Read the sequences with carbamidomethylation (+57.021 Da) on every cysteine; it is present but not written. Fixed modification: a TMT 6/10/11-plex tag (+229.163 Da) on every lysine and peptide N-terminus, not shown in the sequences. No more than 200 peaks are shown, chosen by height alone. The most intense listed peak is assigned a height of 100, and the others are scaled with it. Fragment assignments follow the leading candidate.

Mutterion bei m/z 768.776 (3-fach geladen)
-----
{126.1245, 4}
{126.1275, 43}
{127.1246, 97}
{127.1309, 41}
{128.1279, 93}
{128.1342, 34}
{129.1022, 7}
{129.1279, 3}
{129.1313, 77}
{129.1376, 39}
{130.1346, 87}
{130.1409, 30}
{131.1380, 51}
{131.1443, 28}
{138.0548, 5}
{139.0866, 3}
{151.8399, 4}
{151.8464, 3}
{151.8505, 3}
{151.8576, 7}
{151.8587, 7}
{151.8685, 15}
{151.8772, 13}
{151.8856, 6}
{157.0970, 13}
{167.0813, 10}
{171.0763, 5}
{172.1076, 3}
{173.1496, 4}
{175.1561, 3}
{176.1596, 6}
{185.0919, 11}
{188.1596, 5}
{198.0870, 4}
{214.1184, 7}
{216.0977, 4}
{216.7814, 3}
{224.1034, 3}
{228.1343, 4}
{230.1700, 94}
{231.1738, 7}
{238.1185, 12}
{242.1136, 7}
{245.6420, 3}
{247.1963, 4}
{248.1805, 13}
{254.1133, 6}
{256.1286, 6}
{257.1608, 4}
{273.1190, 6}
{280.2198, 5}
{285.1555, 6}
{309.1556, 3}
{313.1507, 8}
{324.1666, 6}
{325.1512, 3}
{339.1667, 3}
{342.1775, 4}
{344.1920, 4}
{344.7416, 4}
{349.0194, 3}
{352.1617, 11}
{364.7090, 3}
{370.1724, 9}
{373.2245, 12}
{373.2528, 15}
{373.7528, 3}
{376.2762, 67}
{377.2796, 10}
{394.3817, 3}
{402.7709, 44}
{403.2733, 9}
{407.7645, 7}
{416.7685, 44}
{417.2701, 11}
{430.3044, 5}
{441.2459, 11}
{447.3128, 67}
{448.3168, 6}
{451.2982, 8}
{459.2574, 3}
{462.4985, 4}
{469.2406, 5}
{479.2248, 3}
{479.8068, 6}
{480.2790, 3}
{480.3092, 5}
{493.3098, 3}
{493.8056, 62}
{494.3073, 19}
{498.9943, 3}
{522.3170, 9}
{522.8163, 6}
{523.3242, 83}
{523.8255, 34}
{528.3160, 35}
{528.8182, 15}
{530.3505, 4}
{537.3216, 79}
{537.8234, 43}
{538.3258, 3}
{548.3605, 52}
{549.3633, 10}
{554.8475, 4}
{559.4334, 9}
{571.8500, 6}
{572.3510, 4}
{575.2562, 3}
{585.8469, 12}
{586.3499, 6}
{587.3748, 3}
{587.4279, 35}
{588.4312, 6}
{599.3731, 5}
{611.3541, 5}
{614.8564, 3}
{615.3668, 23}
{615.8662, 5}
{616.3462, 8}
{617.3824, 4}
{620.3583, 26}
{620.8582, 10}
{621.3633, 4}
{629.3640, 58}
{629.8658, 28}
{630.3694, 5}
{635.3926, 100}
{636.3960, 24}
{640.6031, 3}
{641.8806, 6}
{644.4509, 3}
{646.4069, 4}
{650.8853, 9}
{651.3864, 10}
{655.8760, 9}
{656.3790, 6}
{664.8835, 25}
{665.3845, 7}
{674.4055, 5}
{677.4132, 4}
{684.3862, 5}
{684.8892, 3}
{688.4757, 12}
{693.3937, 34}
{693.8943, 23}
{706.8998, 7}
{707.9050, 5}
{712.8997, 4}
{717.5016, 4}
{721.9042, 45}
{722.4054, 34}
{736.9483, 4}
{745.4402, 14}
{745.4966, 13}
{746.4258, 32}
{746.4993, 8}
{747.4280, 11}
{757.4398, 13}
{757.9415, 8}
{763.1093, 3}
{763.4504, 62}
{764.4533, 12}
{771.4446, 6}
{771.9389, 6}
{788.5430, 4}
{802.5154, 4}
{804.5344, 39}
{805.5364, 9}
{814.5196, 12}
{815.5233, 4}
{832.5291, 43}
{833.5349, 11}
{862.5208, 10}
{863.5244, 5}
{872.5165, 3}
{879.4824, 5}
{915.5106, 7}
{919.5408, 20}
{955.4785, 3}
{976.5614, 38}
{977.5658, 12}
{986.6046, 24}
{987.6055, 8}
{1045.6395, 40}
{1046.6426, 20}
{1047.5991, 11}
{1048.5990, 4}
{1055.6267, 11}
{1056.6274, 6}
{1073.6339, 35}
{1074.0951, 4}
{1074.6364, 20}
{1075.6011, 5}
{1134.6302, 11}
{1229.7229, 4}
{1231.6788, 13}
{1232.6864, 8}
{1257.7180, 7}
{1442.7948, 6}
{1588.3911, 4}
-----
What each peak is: y1 at 376.2762, y2 at 447.3128, y3 at 548.3605, y4 at 635.3926, y5 at 763.4504, y6 at 862.5208, y7 at 919.5408, y8 at 976.5614, y9 at 1047.5991, y10 at 1134.6302, y11 at 1231.6788, y11^2 at 616.3462, b1 at 587.4279, b2 at 688.4757, b2^2 at 344.7416, b3 at 745.4966, b3^2 at 373.2528, b4 at 832.5291, b4^2 at 416.7685, b6 at 986.6046, b6^2 at 493.8056, b7 at 1073.6339, b7^2 at 537.3216, b8^2 at 585.8469, b9 at 1257.7180, b9^2 at 629.3640, b10^2 at 664.8835, b11^2 at 693.3937, b12 at 1442.7948, b12^2 at 721.9042, b13^2 at 771.4446, y3-H2O at 530.3505, y4-H2O at 617.3824, y5-H2O at 745.4402, y5-NH3 at 746.4258, y5-H2O^2 at 373.2245, b4-H2O at 814.5196, b4-H2O^2 at 407.7645, b7-H2O at 1055.6267, b7-H2O^2 at 528.3160, b9-H2O^2 at 620.3583, b10-H2O^2 at 655.8760, b11-H2O^2 at 684.3862, b12-H2O^2 at 712.8997, a1 at 559.4334, a3 at 717.5016, a4 at 804.5344, a7 at 1045.6395, a9 at 1229.7229, internal GV-CO at 129.1022, internal GV at 157.0970, internal SP-H2O at 167.0813, internal SP at 185.0919, internal QS-H2O at 198.0870, internal GGV at 214.1184, internal QS at 216.0977, internal GSP-H2O at 224.1034, internal VQ at 228.1343, internal PSA-H2O at 238.1185, internal GSP at 242.1136, internal PSA at 256.1286, internal SAGG at 273.1190, internal GVQ at 285.1555, internal PSAG at 313.1507, internal PGSP at 339.1667, internal GGVQ at 342.1775, internal PSAGG at 370.1724, internal PSAGGV at 469.2406, tag ion at 230.1700, tag reporter at 126.1245, tag reporter at 126.1275, tag reporter at 127.1246, tag reporter at 127.1309, tag reporter at 128.1279, tag reporter at 128.1342, tag reporter at 129.1279, tag reporter at 129.1313, tag reporter at 129.1376, tag reporter at 130.1346, tag reporter at 130.1409, tag reporter at 131.1380, tag reporter at 131.1443, tag ion M+1 at 231.1738, b3^2 M+1 at 373.7528, y1 M+1 at 377.2796, b4^2 M+1 at 417.2701, y2 M+1 at 448.3168, b6^2 M+1 at 494.3073, b7-H2O^2 M+1 at 528.8182, b7^2 M+1 at 537.8234, b7^2 M+2 at 538.3258, y3 M+1 at 549.3633, b8^2 M+1 at 586.3499, b1 M+1 at 588.4312, b9-H2O^2 M+1 at 620.8582, b9-H2O^2 M+2 at 621.3633, b9^2 M+1 at 629.8658, b9^2 M+2 at 630.3694, y4 M+1 at 636.3960, b10-H2O^2 M+1 at 656.3790, b10^2 M+1 at 665.3845, b11-H2O^2 M+1 at 684.8892, b11^2 M+1 at 693.8943, b12^2 M+1 at 722.4054, b3 M+1 at 746.4993, y5-NH3 M+1 at 747.4280, y5 M+1 at 764.4533, a4 M+1 at 805.5364, b4-H2O M+1 at 815.5233, b4 M+1 at 833.5349, y6 M+1 at 863.5244, y8 M+1 at 977.5658, b6 M+1 at 987.6055, a7 M+1 at 1046.6426, y9 M+1 at 1048.5990, b7-H2O M+1 at 1056.6274, b7 M+1 at 1074.6364, y11 M+1 at 1232.6864
Best hit: KTGSPGSPSAGGVQSTAK (prob. 0.99)
Modified residues: only the fixed ones; Intensity explained: 81%; Bonds covered: 16 of 17; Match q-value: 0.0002

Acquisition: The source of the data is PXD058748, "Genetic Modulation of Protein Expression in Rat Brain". Sample from Rattus norvegicus. Digestion of the proteins employed trypsin. MS2 spectra: HCD, acquired on Orbitrap Fusion.